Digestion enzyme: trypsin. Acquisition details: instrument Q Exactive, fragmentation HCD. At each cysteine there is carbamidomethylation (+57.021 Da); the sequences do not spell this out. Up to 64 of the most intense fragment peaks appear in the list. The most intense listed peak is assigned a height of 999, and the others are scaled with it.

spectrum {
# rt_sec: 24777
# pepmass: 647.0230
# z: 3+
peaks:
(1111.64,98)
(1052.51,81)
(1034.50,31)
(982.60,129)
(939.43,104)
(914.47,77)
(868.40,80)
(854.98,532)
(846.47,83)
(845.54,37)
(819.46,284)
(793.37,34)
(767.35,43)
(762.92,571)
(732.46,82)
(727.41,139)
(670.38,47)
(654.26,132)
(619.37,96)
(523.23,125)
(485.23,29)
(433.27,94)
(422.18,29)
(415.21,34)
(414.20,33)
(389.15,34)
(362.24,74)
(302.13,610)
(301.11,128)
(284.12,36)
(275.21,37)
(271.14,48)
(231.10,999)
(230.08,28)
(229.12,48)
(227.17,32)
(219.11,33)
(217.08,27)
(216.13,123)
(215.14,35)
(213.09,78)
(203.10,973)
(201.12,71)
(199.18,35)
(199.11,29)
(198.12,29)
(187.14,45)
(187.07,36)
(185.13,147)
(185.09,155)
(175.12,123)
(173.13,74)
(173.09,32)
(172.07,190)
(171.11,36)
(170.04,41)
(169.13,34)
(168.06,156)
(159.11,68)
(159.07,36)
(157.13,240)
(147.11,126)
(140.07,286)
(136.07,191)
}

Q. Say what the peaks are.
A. 147.11: y1 +K, 275.21: y2 +K, 362.24: y3 +S, 433.27: y4 +A, 619.37: y6 +SV, 732.46: y7 +L, 845.54: y8 +L, 982.60: y9 +H, 1111.64: y10 +E, 670.38: y12^2 +DI, 727.41: y13^2 +N, 762.92: y14^2 +A, 819.46: y15^2 +I, 854.98: y16^2 +A, 231.10: b2 +TE, 302.13: b3 +A, 415.21: b4 +I, 846.47: y16-NH3^2, 213.09: b2-H2O, 284.12: b3-H2O, 939.43: b9-H2O, 203.10: a2, 157.13: int. AI-CO, 159.07: int. AS, 171.11: int. VA, 173.13: int. LS-CO, 185.13: int. AI, 198.12: int. SK-H2O, 199.18: int. LL-CO, 201.12: int. LS, 216.13: int. SK, 227.17: int. LL, 229.12: int. DI, 230.08: int. ND, 301.11: int. AND, 414.20: int. IAND

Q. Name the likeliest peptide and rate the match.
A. TEAIANDIEHLLSVASKK
Estimated probability: 0.99

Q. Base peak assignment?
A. m/z 231.10 is labelled b2, which refers to the first 2 residues (TE), charge 1+.